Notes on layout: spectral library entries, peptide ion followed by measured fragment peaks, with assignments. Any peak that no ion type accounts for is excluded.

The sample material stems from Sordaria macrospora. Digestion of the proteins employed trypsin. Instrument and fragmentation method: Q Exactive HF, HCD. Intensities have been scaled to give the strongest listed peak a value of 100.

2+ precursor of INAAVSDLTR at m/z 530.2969
86.10: 100 = L/I immonium
158.09: 5 = y1-17
159.11: 66 = internal VS-28
171.11: 6 = internal AV
175.12: 22 = y1
186.09: 8 = internal NA
187.11: 15 = internal VS
200.14: 9 = a2
211.11: 15 = b2-17
228.13: 52 = b2
257.13: 6 = internal NAA
282.14: 5 = b3-17
299.17: 29 = b3
302.13: 16 = internal VSD
356.19: 5 = internal NAAV
389.25: 28 = y3
591.31: 45 = y5
690.38: 48 = y6
761.42: 29 = y7
832.46: 43 = y8
946.50: 14 = y9
Confidence in the match: secure

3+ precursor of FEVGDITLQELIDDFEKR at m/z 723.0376
175.12: 18 = y1
187.14: 10 = internal IT-28
201.12: 15 = internal EV-28
215.14: 13 = internal IT
229.12: 3 = internal EV
249.12: 100 = a2
272.12: 20 = internal VGD
277.12: 69 = b2
286.14: 8 = internal EVG
303.21: 19 = y2
343.20: 3 = internal TLQ
371.19: 8 = internal LQE
387.19: 14 = internal GDIT
579.33: 22 = y4
694.35: 22 = y5
809.38: 31 = y6
922.47: 34 = y7
1035.55: 28 = y8
1146.58: 4 = y9-18
1147.56: 3 = y9-17
1164.59: 39 = y9
1274.63: 7 = y10-18
1275.63: 16 = y10-17
1292.64: 31 = y10
1405.74: 17 = y11
1506.78: 13 = y12
Confidence in the match: secure